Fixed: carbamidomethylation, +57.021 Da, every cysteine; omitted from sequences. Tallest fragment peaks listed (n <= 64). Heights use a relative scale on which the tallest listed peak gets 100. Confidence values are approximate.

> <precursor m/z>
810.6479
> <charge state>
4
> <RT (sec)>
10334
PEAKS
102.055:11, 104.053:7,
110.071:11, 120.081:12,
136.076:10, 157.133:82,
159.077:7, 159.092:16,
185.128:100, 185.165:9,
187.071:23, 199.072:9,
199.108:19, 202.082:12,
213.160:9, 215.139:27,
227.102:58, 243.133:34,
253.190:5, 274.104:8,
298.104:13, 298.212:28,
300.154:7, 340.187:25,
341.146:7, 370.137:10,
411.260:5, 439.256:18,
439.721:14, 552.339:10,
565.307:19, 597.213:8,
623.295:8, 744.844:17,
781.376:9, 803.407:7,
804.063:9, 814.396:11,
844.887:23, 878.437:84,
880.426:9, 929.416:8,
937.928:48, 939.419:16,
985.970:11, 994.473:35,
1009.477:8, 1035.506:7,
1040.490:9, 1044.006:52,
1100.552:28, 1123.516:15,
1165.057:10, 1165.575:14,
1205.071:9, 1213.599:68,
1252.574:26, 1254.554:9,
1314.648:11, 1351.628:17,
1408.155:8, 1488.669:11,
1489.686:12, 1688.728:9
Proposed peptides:
  ALLEGESNPEIVIWAEHVENMPSEFRN(+0.98)K - 0.99
Modified residues: deamidation on N27; Chemical formula: C143H219N37O47S; Matched intensity: 86%; Backbone bonds with an ion: 17 of 27; Source protein: Synemin (SYNM, O15061); Residues: 313-340; Species: Homo sapiens; Measured neutral mass: 3238.562 Da; Order not shown by the fragments: A1-L2, E4-N8, A15-E16, S23-E24, F25-K28
Ion assignments: 102.055: immonium E, 104.053: immonium M, 110.071: immonium H, 120.081: immonium F, 157.133: a2, 159.077: EG-CO internal, 159.092: immonium W, 185.128: b2, 185.165: IV-CO internal, 187.071: EG internal, 199.108: PE-CO internal, 202.082: SN internal, 213.160: IV internal, 215.139: LE-CO internal, 227.102: PE internal, 243.133: LE internal, 274.104: GES internal, 298.212: b3, 300.154: LEG internal, 340.187: PEI internal, 341.146: NPE internal, 439.256: PEIV internal, 439.721: y7++, 552.339: PEIVI internal, 565.307: y4, 744.844: y12++, 781.376: y6, 814.396: b8, 844.887: y14++, 878.437: y7, 929.416: y15-NH3++, 937.928: y15++, 985.970: y16-NH3++, 994.473: y16++, 1009.477: y8, 1035.506: y17-NH3++, 1040.490: b10, 1044.006: y17++, 1100.552: y18++, 1123.516: y9, 1165.057: y19++, 1205.071: y20-NH3++, 1213.599: y20++, 1252.574: y10, 1351.628: y11, 1488.669: y12

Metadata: organism=Homo sapiens. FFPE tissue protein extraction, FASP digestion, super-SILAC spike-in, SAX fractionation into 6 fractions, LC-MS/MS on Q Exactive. Sample conditions: material: FFPE prostate tissue; extract: whole cell protein extract; method: super-SILAC spike-in, SAX fractionation, Q Exactive. Digestion: trypsin. Precursor fragmentation: HCD.